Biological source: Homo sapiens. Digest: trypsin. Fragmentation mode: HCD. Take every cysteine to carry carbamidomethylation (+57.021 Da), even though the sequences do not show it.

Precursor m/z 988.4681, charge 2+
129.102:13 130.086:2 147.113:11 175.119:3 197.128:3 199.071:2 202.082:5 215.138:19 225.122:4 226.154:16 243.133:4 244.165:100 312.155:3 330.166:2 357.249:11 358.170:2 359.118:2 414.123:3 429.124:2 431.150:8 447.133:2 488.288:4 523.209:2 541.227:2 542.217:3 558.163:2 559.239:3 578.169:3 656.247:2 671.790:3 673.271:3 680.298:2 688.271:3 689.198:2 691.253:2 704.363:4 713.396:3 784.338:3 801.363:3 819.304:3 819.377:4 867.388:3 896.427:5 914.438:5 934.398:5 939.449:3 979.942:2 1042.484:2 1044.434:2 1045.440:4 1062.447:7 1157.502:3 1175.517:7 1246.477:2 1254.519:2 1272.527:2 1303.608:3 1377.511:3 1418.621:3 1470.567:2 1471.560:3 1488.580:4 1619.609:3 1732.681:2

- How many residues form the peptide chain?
  A total of 17 residues.

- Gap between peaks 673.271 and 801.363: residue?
  The spacing of 128.092 matches lysine (K), whose residue mass is 128.095.

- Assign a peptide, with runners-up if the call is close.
  * EISNNDKLQDDSEMLPK	98%

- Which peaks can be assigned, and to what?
  244.17 -> y2+, 215.14 -> a2+, 226.15 -> y2-H2O+, 129.10 -> y1-H2O+, 357.25 -> y3+, 147.11 -> y1+, 431.15 -> SNND internal, 202.08 -> SN internal, 704.36 -> y6+, 243.13 -> b2+, 819.38 -> y7+, 488.29 -> y4+, 225.12 -> b2-H2O+, 1045.44 -> y9-NH3+, 867.39 -> y15++, 673.27 -> b6+, 784.34 -> b7-NH3+, 671.79 -> b12-NH3++, 312.16 -> b3-H2O+, 801.36 -> b7+, 447.13 -> DDSE internal, 359.12 -> QDD internal, 680.30 -> b12++, 358.17 -> NDK internal, 130.09 -> y1-NH3+, 979.94 -> precursor-NH3++, 541.23 -> b5-NH3+, 656.25 -> b6-NH3+, 330.17 -> b3+

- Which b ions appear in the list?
  b2, b3, b6, b7 and b12.

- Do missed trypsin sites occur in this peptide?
  1: after K7.